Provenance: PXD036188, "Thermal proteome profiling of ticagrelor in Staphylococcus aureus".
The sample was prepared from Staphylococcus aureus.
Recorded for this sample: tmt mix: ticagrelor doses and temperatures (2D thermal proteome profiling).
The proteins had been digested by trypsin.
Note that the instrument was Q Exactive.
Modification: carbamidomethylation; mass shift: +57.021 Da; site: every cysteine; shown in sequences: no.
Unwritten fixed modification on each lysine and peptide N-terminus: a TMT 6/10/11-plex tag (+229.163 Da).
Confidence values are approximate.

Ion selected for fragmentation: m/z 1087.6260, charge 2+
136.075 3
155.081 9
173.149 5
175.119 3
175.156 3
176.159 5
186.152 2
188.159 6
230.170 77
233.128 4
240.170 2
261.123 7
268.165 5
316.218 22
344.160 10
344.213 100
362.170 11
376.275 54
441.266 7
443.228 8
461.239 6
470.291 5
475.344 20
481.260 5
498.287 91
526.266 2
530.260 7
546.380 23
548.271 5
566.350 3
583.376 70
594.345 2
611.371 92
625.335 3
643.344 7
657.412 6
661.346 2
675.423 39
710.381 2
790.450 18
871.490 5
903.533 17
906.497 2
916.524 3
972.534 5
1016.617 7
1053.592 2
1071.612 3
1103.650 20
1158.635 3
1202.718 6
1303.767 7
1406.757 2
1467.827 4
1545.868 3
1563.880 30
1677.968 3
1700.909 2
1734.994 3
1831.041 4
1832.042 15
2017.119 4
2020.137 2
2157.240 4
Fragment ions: b1 at 344.213, b4 at 611.371, b3 at 498.287, tag ion at 230.170, a4 at 583.376, y1 at 376.275, y4 at 675.423, y12 at 1563.880, y3 at 546.380, a1 at 316.218, y8 at 1103.650, y2 at 475.344, y5 at 790.450, y6 at 903.533, PYT internal at 362.170, PYT-H2O internal at 344.160, PG internal at 155.081, PY internal at 261.123, b2 at 441.266, y7 at 1016.617, y10 at 1303.767, y9 at 1202.718, y4-H2O at 657.412, PYTV internal at 461.239, a3 at 470.291, b7 at 972.534, PYTVS internal at 548.271, b6 at 871.490, PGI internal at 268.165, b3-NH3 at 481.260, PY-CO internal at 233.128, y15 at 1831.041, b9 at 1158.635, b8 at 1071.612, y12-H2O at 1545.868, immonium Y at 136.075, b8-H2O at 1053.592, b4-NH3 at 594.345
First choice: NPGIPYTVSIIDEAVK
Certainty: confident, 99%
Alternatives: none
PTMs: only the fixed ones; Molecular formula: C94[13C]8H166N20[15N]2O29; Monoisotopic mass: 2173.2400 Da; Error: -1.2 ppm; Intensity explained: 88%; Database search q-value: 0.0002; Measured neutral mass: 2173.237 Da